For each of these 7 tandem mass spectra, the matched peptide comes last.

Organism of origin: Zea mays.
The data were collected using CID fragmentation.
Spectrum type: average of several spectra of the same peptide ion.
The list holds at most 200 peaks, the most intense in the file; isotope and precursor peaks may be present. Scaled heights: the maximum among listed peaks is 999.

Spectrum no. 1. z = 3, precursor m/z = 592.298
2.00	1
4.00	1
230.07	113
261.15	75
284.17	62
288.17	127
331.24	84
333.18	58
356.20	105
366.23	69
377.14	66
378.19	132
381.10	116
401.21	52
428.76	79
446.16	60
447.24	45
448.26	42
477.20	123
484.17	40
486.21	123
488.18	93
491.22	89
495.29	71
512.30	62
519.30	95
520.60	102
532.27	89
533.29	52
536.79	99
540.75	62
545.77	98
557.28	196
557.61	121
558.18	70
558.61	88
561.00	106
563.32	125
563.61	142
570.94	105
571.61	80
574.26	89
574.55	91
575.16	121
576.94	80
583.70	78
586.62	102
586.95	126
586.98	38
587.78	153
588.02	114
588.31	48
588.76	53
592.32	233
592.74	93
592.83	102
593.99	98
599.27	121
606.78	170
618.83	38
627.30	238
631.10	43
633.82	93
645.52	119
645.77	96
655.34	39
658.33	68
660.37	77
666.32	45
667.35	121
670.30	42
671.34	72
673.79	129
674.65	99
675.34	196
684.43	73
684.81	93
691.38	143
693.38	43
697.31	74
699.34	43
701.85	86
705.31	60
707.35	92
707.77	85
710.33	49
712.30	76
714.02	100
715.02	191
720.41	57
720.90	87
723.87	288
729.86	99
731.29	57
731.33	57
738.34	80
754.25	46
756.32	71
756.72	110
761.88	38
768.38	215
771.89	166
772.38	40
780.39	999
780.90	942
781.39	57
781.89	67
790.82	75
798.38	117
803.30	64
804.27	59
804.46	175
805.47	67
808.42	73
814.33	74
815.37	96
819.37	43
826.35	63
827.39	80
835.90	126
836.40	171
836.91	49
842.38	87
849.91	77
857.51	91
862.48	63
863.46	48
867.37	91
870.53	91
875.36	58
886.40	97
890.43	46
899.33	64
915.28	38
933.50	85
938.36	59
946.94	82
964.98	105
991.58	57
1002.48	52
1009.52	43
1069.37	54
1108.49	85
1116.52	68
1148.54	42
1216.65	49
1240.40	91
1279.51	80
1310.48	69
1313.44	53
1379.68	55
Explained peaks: 331.24 y(3) +LAK | 563.32 y(5) +MT | 691.38 y(6) +Q | 804.46 y(7) +L | 933.50 y(8) +E | 780.39 y(13)++ | 520.60 y(13)+++ | 705.31 b(6) | 842.38 b(7) +H | 486.21 b(8)++ +E | 606.78 b(10)++ +LQ | 771.89 y(13)-NH3++ | 835.90 y(14)-NH3++ | 477.20 b(8)-H2O++ | 586.62 precursor-NH3+++ | 377.14 int NDF | 586.95 precursor-NH3+++ M+1 | 772.38 y(13)-NH3++ M+1 | 780.90 y(13)++ M+1 | 781.39 y(13)++ M+2 | 781.89 y(13)++ M+3 | 805.47 y(7) M+1 | 836.40 y(14)-NH3++ M+1 | 836.91 y(14)-NH3++ M+2
Putative peptide: SQNDFLHELQMTLAK [0.90]
Bonds covered: 7 of 14

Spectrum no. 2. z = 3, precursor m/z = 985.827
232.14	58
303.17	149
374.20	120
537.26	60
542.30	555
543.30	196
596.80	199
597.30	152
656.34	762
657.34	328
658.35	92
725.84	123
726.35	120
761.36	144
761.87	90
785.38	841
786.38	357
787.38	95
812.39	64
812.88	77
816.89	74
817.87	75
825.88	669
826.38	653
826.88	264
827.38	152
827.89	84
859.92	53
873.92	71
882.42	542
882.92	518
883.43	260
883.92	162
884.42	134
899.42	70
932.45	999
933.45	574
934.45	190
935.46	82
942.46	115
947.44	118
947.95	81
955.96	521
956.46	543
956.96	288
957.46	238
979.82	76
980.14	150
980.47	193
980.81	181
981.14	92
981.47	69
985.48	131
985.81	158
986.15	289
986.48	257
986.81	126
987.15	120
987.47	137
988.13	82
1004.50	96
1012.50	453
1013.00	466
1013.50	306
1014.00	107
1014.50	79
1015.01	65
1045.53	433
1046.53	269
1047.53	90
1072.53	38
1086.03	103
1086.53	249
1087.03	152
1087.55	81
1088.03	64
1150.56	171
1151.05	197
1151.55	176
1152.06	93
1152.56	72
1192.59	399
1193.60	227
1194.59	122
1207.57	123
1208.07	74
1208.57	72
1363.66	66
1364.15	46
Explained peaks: 232.14 y(2) +GR | 303.17 y(3) +A | 374.20 y(4) +A | 542.30 y(6) +PA | 656.34 y(7) +N | 785.38 y(8) +E | 932.45 y(9) +F | 1045.53 y(10) +L | 1192.59 y(11) +F | 596.80 y(11)++ | 947.44 y(17)++ | 725.84 b(12)++ | 761.36 b(13)++ +A | 825.88 b(14)++ +E | 882.42 b(15)++ +I | 955.96 b(16)++ +F | 1012.50 b(17)++ +L | 1086.03 b(18)++ +F | 1150.56 b(19)++ +E | 1207.57 b(20)++ +N | 816.89 b(14)-H2O++ | 873.92 b(15)-NH3++ | 979.82 precursor-H2O+++ | 980.14 precursor-NH3+++ | 985.81 precursor+++ | 537.26 int FLFE | 543.30 y(6) M+1 | 597.30 y(11)++ M+1 | 657.34 y(7) M+1 | 658.35 y(7) M+2 | 726.35 b(12)++ M+1 | 761.87 b(13)++ M+1 | 786.38 y(8) M+1 | 787.38 y(8) M+2 | 826.38 b(14)++ M+1 | 826.88 b(14)++ M+2 | 827.38 b(14)++ M+3 | 882.92 b(15)++ M+1 | 883.43 b(15)++ M+2 | 883.92 b(15)++ M+3 | 933.45 y(9) M+1 | 934.45 y(9) M+2 | 935.46 y(9) M+3 | 947.95 y(17)++ M+1 | 956.46 b(16)++ M+1 | 956.96 b(16)++ M+2 | 957.46 b(16)++ M+3 | 980.47 precursor-NH3+++ M+1 | 980.81 precursor-NH3+++ M+2 | 981.14 precursor-NH3+++ M+3 | 986.15 precursor+++ M+1 | 986.48 precursor+++ M+2 | 986.81 precursor+++ M+3 | 1013.00 b(17)++ M+1 | 1013.50 b(17)++ M+2 | 1014.00 b(17)++ M+3 | 1046.53 y(10) M+1 | 1047.53 y(10) M+2 | 1086.53 b(18)++ M+1 | 1087.03 b(18)++ M+2 | 1087.55 b(18)++ M+3 | 1151.05 b(19)++ M+1 | 1151.55 b(19)++ M+2 | 1152.06 b(19)++ M+3 | 1193.60 y(11) M+1 | 1194.59 y(11) M+2 | 1208.07 b(20)++ M+1 | 1208.57 b(20)++ M+2
Putative peptide: QVQLIHLDDLC(cam)DAEIFLFENPAAAGR [0.99]
Bonds covered: 13 of 25

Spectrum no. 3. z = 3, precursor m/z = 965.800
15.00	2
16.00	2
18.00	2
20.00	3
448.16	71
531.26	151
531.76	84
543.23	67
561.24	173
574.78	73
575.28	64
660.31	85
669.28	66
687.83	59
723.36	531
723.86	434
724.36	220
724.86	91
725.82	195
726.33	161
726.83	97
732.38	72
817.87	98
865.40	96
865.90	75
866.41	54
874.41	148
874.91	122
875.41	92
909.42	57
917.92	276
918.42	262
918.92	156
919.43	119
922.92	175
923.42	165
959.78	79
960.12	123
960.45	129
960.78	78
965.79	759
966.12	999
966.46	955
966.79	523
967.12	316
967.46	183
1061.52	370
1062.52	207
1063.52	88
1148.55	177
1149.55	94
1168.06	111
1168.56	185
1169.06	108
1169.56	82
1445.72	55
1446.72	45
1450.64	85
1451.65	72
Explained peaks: 732.38 y(7) | 1061.52 y(10) +PTM | 531.26 y(10)++ | 1148.55 y(11) +S | 574.78 y(11)++ | 1445.72 y(14) +PSL | 723.36 y(14)++ | 1168.06 y(22)++ | 448.16 b(5) | 561.24 b(6) +L | 660.31 b(13)++ | 1450.64 b(14) +M | 725.82 b(14)++ | 817.87 b(16)++ +PS | 874.41 b(17)++ +L | 917.92 b(18)++ +S | 543.23 b(6)-H2O | 865.40 b(17)-H2O++ | 959.78 precursor-H2O+++ | 965.79 precursor+++ | 531.76 y(10)++ M+1 | 575.28 y(11)++ M+1 | 723.86 y(14)++ M+1 | 724.36 y(14)++ M+2 | 724.86 y(14)++ M+3 | 726.33 b(14)++ M+1 | 726.83 b(14)++ M+2 | 865.90 b(17)-H2O++ M+1 | 866.41 b(17)-H2O++ M+2 | 874.91 b(17)++ M+1 | 875.41 b(17)++ M+2 | 918.42 b(18)++ M+1 | 918.92 b(18)++ M+2 | 919.43 b(18)++ M+3 | 960.12 precursor-H2O+++ M+1 | 960.45 precursor-H2O+++ M+2 | 960.78 precursor-H2O+++ M+3 | 966.12 precursor+++ M+1 | 966.46 precursor+++ M+2 | 966.79 precursor+++ M+3 | 1062.52 y(10) M+1 | 1063.52 y(10) M+2 | 1149.55 y(11) M+1 | 1168.56 y(22)++ M+1 | 1169.06 y(22)++ M+2 | 1169.56 y(22)++ M+3 | 1446.72 y(14) M+1 | 1451.65 b(14) M+1
Putative peptide: SSSADLPPHQEIGMPSLSPTMTEGNIAK [0.90]
Bonds covered: 8 of 27

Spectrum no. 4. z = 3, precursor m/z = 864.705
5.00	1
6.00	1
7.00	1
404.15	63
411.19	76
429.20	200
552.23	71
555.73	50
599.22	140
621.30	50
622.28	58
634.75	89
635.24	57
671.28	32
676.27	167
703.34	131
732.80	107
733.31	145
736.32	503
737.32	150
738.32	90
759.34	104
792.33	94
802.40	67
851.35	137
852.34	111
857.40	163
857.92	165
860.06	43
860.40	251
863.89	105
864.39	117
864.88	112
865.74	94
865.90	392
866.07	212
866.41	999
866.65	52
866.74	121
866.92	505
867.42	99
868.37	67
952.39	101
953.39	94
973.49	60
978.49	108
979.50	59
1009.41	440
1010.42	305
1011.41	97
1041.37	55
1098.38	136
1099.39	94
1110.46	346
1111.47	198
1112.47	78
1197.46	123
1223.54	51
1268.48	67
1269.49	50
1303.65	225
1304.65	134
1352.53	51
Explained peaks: 552.23 y(5) | 736.32 y(7) +PS | 851.35 y(8) +D | 952.39 y(9) +T | 1009.41 y(10) +G | 1110.46 y(11) +T | 555.73 y(11)++ | 1223.54 y(12) +L | 404.15 b(5) | 1041.37 b(10) | 1098.38 b(11) +G | 1197.46 b(12) +V | 1268.48 b(13) +A | 737.32 y(7) M+1 | 738.32 y(7) M+2 | 852.34 y(8) M+1 | 953.39 y(9) M+1 | 1010.42 y(10) M+1 | 1011.41 y(10) M+2 | 1099.39 b(11) M+1 | 1111.47 y(11) M+1 | 1112.47 y(11) M+2 | 1269.49 b(13) M+1
Putative peptide: SGMGATC(cam)DFNGVATLTGTDPSSGTC(cam)K [0.90]
Bonds covered: 12 of 25

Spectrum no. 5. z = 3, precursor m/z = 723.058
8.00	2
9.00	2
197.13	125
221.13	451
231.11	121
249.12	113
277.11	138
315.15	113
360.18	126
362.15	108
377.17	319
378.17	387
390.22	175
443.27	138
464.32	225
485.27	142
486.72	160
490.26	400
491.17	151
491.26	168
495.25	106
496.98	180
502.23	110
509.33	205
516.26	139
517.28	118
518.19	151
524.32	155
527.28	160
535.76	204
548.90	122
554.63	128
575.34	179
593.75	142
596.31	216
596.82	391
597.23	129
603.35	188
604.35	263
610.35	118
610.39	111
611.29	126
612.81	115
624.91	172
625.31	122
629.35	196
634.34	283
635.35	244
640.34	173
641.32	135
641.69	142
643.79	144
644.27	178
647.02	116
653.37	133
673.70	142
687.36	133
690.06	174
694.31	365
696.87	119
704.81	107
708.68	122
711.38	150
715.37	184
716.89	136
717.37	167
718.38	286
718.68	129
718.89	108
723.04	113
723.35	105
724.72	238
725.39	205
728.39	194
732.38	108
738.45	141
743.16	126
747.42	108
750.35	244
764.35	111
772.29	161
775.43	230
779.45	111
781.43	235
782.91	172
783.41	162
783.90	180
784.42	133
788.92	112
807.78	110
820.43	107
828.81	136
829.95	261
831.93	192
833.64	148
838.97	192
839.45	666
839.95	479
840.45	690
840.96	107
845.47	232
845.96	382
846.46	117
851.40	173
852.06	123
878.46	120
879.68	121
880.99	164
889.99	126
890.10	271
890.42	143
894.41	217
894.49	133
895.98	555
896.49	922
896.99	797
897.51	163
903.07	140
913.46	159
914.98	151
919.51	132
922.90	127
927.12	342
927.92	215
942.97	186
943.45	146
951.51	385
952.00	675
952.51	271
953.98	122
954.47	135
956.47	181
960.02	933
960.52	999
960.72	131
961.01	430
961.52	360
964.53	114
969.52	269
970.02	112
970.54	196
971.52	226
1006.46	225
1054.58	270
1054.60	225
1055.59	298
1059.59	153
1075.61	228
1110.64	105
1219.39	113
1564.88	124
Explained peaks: 610.35 y(6) | 738.45 y(7) +K | 1054.60 y(10) +QST | 718.38 y(13)++ +MIH | 782.91 y(14)++ +E | 839.45 y(15)++ +L | 895.98 y(16)++ +L | 960.02 y(17)++ +Q | 640.34 y(17)+++ | 249.12 b(2) +TF | 377.17 b(3) +Q | 490.26 b(4) +L | 603.35 b(5) +L | 732.38 b(6) +E | 969.52 b(17)++ | 951.51 y(17)-NH3++ | 231.11 b(2)-H2O | 612.81 b(10)-NH3++ | 221.13 a(2) | 717.37 precursor-NH3+++ | 723.04 precursor+++ | 491.26 b(4) M+1 | 718.89 y(13)++ M+1 | 783.41 y(14)++ M+1 | 783.90 y(14)++ M+2 | 784.42 y(14)++ M+3 | 839.95 y(15)++ M+1 | 840.45 y(15)++ M+2 | 840.96 y(15)++ M+3 | 896.49 y(16)++ M+1 | 896.99 y(16)++ M+2 | 952.00 y(17)-NH3++ M+1 | 952.51 y(17)-NH3++ M+2 | 960.52 y(17)++ M+1 | 961.01 y(17)++ M+2 | 961.52 y(17)++ M+3 | 970.02 b(17)++ M+1
Putative peptide: TFQLLEMIHQSTKPGLLPN [0.99]
Bonds covered: 9 of 18

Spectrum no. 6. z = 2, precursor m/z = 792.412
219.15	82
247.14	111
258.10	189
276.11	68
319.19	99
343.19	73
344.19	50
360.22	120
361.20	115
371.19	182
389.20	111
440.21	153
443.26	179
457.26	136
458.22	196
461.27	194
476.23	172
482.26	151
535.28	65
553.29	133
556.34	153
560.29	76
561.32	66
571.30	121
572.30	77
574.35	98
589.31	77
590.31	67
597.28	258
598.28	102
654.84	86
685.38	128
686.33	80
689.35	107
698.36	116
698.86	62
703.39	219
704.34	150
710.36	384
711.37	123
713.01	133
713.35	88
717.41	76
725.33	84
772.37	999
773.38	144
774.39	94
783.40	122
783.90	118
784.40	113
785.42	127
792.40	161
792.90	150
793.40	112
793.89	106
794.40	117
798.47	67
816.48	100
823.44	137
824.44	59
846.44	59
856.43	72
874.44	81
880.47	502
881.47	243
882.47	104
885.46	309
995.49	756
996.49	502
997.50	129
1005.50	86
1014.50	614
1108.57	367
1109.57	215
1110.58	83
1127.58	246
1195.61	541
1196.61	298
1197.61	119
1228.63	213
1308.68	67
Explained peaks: 319.19 y(3) +TAK | 482.26 y(4) +Y | 597.28 y(5) +D | 710.36 y(6) +L | 823.44 y(7) +L | 880.47 y(8) +G | 995.49 y(9) +D | 1108.57 y(10) +L | 1195.61 y(11) +S | 1308.68 y(12) +L | 654.84 y(12)++ | 698.36 y(13)++ +S | 276.11 b(3) +STS | 389.20 b(4) +L | 476.23 b(5) +S | 589.31 b(6) +L | 704.34 b(7) +D | 874.44 b(9) +GL | 689.35 y(13)-H2O++ | 258.10 b(3)-H2O | 371.19 b(4)-H2O | 458.22 b(5)-H2O | 571.30 b(6)-H2O | 686.33 b(7)-H2O | 856.43 b(9)-H2O | 361.20 a(4) | 561.32 a(6) | 846.44 a(9) | 783.40 precursor-H2O++ | 792.40 precursor++ | 572.30 b(6)-H2O M+1 | 598.28 y(5) M+1 | 698.86 y(13)++ M+1 | 711.37 y(6) M+1 | 783.90 precursor-H2O++ M+1 | 784.40 precursor-H2O++ M+2 | 792.90 precursor++ M+1 | 793.40 precursor++ M+2 | 793.89 precursor++ M+3 | 824.44 y(7) M+1 | 881.47 y(8) M+1 | 882.47 y(8) M+2 | 996.49 y(9) M+1 | 997.50 y(9) M+2 | 1109.57 y(10) M+1 | 1110.58 y(10) M+2 | 1196.61 y(11) M+1 | 1197.61 y(11) M+2
Putative peptide: STSLSLDGLLDYTAK [0.99]
Bonds covered: 11 of 14

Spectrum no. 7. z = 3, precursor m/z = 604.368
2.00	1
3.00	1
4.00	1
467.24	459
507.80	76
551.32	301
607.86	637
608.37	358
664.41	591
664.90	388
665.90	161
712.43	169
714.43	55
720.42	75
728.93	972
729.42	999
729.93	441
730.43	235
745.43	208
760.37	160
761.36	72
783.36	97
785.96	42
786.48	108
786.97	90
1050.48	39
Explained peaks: 551.32 y(5) | 745.43 y(7) +PP | 507.80 y(9)++ +IR | 607.86 y(11)++ +LS | 664.41 y(12)++ +L | 728.93 b(13)++ | 467.24 b(4)-NH3 | 720.42 b(13)-NH3++ | 608.37 y(11)++ M+1 | 664.90 y(12)++ M+1 | 729.42 b(13)++ M+1 | 729.93 b(13)++ M+2 | 730.43 b(13)++ M+3
Putative peptide: QIIELLSIRPPPVHAK [0.90]
Bonds covered: 6 of 15